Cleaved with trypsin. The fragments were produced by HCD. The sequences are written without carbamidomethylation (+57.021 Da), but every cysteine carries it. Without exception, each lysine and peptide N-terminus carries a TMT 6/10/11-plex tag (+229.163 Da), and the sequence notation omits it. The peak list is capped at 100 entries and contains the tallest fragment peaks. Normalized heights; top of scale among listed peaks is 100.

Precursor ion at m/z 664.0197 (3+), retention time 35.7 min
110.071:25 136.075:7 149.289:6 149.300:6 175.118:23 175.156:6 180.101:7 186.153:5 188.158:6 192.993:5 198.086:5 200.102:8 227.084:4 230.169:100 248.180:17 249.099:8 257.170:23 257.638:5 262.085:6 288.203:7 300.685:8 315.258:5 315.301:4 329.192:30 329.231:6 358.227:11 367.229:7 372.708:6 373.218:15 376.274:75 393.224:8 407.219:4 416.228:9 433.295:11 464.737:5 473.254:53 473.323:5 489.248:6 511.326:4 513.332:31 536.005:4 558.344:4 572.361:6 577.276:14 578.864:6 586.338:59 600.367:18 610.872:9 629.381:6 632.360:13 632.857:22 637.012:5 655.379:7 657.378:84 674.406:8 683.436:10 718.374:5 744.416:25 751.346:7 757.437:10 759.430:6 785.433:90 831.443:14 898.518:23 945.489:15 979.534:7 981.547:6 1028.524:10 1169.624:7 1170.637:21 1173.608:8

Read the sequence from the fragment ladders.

Charge 3+ and m/z 664.0197 put the neutral mass of the precursor at 1989.037 Da.

The y-ion series, read from the C-terminus, with a start of 19.018 (water plus a proton):
y1 376.274: +357.256 = K(+229.16)
y2 513.332: +137.058 = H
y3 600.367: +87.035 = S
y5 744.416: +144.049 = possibly G + S (order not shown)
y6 831.443: +87.027 = S
y7 945.489: +114.046 = N
Between the last y ion and the whole peptide (MH+): 1044.56 = unidentified residues

The b series is read from the N-terminus and starts from a proton (1.007):
b1 358.227: +357.220 = Q with the terminal +229.16
b2 473.254: +115.027 = D
b3 586.338: +113.084 = L/I
b4 657.378: +71.040 = A
b5 785.433: +128.055 = Q
b6 898.518: +113.085 = L/I

Joining the ladders at b 898.518 and y 945.489: 147.04 = M(+15.99)

Sequence with mass gaps: QDLAQLM[Oxidation]NS{144.049}SHK. L = Leu or Ile.

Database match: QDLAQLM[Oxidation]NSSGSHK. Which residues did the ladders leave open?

- SG: calculated 144.053, observed 144.049
The peptide's calculated mass is 1989.036 Da.

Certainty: almost certain
Peaks accounted for: 110.071 is immonium H, 200.102 is int AQ, 230.169 is tag ion, 257.170 is y2++, 262.085 is int M[Oxidation]N, 300.685 is y3++, 329.192 is y4++, 358.227 is b1, 372.708 is y5++, 376.274 is y1, 407.219 is y6-H2O++, 416.228 is y6++, 464.737 is y7-NH3++, 473.254 is b2, 513.332 is y2, 558.344 is a3, 586.338 is b3, 600.367 is y3, 629.381 is a4, 657.378 is b4, 744.416 is y5, 757.437 is a5, 785.433 is b5, 831.443 is y6, 898.518 is b6, 945.489 is y7, 981.547 is b7-CH4SO, 1028.524 is b7-NH3